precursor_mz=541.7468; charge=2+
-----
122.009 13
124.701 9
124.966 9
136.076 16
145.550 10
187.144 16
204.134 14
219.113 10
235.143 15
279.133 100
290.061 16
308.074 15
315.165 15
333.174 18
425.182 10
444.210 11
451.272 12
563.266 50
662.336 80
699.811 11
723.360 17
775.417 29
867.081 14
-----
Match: C(+45.99)GTIVTEEGK
Confidence: confident
Mods: methylthio (MMTS) blocking on C1 | Chemical formula: C43H75N11O17S2 | Monoisotopic mass: 1081.4784 Da | Error: +0.6 ppm | Intensity explained: 51% | Backbone bonds with an ion: 5 of 9 | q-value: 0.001 | Protein: Eukaryotic peptide chain release factor subunit 1 (ETF1, P62495) | Taxon: Homo sapiens | Neutral mass: 1081.479 Da | Termini: one end was not made by the enzyme
Explained peaks:
122.01 → a1
204.13 → y2
290.06 → b3-18
308.07 → b3
315.17 → y3-18
333.17 → y3
444.21 → y4-18
563.27 → y5
662.34 → y6
775.42 → y7

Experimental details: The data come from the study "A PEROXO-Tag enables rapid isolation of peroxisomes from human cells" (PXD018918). Species sampled: Homo sapiens. The study introduces a peroxisome-targeted 3XHA epitope tag (PEROXO-Tag) and an anti-HA immunoprecipitation workflow for rapid isolation of peroxisomes from HEK293T cells, characterised by proteomics. The sample: strain: HEK293T; material: whole-cell lysate; extract: none (whole-cell digest); pool: Control-PEROXO and HA-PEROXO cells combined, high pH fractionated. Digestion was done with trypsin. Instrument = Q Exactive HF-X.